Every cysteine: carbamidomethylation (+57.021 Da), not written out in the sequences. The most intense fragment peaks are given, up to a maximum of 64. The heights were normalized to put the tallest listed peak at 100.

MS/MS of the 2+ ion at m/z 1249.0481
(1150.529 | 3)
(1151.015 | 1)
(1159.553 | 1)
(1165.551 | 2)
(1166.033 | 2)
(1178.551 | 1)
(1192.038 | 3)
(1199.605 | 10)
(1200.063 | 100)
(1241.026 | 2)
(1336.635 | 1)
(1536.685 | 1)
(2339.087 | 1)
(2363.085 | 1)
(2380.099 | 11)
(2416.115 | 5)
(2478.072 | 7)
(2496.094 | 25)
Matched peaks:
mz,ion
1165.551,y21++
1178.551,y10
1200.063,p-H3PO4++
1336.635,y12
1536.685,b15-H3PO4
Possible peptides:
1) S[+79.9663]R[+6.0201]EQSSEAAETGVSENEENPVR[+6.0201]	40%
2) SR[+6.0201]EQSS[+79.9663]EAAETGVSENEENPVR[+6.0201]	10%
3) SR[+6.0201]EQS[+79.9663]SEAAETGVSENEENPVR[+6.0201]	10%
4) none of these	40%
The peaks do not settle the modification site.

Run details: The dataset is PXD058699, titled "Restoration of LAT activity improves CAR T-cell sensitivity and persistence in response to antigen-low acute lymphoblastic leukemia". The sample under study is from Homo sapiens. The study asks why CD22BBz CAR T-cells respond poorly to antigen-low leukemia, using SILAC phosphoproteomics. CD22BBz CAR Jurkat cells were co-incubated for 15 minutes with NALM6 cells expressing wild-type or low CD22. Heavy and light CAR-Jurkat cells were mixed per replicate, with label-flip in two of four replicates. SDS/TCEP lysis, SP3 digestion with Lys-C/trypsin, TiO2 then Fe-NTA phosphopeptide enrichment, high-pH C18 fractionation into 12 concatenated fractions; SILAC (light/medium/heavy) analysed on Q Exactive HF-X. The protease here was trypsin. The data come from Q Exactive HF-X. Fragment peaks have been charge-reduced to 1+ wherever their charge could be determined.